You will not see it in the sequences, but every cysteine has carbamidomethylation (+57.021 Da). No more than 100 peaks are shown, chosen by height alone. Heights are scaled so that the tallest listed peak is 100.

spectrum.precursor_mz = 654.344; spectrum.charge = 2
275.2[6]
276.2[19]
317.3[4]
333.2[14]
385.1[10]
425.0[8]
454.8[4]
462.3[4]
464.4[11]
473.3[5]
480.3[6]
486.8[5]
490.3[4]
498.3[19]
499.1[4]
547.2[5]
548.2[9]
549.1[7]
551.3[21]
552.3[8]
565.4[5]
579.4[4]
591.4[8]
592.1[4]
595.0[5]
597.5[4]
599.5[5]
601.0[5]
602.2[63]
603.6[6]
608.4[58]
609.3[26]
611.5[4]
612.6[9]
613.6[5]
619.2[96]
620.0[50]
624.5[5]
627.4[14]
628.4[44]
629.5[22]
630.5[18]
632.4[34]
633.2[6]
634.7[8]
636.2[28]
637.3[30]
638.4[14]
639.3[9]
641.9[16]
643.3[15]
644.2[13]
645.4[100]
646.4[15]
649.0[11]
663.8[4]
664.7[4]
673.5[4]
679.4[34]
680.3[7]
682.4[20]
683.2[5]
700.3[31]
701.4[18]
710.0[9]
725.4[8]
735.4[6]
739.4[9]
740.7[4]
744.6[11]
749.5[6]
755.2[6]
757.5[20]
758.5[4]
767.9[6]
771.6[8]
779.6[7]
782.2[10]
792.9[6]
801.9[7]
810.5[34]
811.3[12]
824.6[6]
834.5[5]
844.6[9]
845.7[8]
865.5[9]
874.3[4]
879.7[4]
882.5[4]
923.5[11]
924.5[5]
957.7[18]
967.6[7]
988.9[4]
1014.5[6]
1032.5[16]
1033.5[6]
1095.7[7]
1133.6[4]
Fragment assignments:
precursor-H2O++ 645.4
y6 608.4
y8 810.5
y7 679.4
b7 700.3
y6 M+1 609.3
y5 551.3
b8 757.5
b7-H2O 682.4
b5 498.3
y2 276.2
b11 1032.5
y3 333.2
y8 M+1 811.3
y9 923.5
y4 464.4
b4 385.1
b9 844.6
b8-H2O 739.4
y5 M+1 552.3
y7 M+1 680.3
b5-H2O 480.3
b11-H2O 1014.5
b11 M+1 1033.5
y9 M+1 924.5
b8 M+1 758.5
b5 M+1 499.1
b12 1133.6
Suggested sequence: GTILLMAGSMGTR
Chance of being right: 99%
Calculated monoisotopic mass: 1306.6737 Da
Cleavages seen: 9 of 12
Precursor neutral mass: 1306.673 Da

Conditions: This one is from Eubacterium limosum. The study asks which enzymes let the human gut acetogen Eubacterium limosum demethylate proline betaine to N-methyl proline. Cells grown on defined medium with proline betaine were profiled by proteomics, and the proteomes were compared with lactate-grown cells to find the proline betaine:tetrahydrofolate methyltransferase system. Conditions of this sample: strain: ATCC 8486; material: cells; medium: defined medium with 50 mM proline betaine; treatment: growth substrate proline betaine. Proteins were digested with trypsin. Mass spectrometer used: Orbitrap Fusion. The fragment scans are low resolution (about ±0.5 m/z).